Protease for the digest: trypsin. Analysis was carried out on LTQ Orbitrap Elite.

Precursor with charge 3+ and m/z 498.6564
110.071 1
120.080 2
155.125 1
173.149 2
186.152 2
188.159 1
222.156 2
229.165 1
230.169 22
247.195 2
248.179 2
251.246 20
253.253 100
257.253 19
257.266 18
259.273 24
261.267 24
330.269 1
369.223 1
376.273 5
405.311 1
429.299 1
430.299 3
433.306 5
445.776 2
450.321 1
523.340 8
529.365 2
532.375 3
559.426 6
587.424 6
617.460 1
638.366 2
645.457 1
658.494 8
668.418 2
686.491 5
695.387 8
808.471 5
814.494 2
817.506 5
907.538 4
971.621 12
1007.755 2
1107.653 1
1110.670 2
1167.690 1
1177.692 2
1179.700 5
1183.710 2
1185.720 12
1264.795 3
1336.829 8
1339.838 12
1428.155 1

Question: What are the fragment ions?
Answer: {"imm. F": 120.080, "whole tag": 230.169, "y1": 376.273, "y2": 523.340, "a1": 559.426, "b1": 587.424, "y3": 638.366, "a2": 658.494, "b2": 686.491, "y4": 695.387, "y5": 808.471, "y6": 907.538, "b5": 971.621}

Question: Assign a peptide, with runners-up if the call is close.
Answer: [TMT6plex]-K[TMT6plex]VIGDFK[TMT6plex]
Chance of being right: 0.99

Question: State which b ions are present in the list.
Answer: b1, b2 and b5.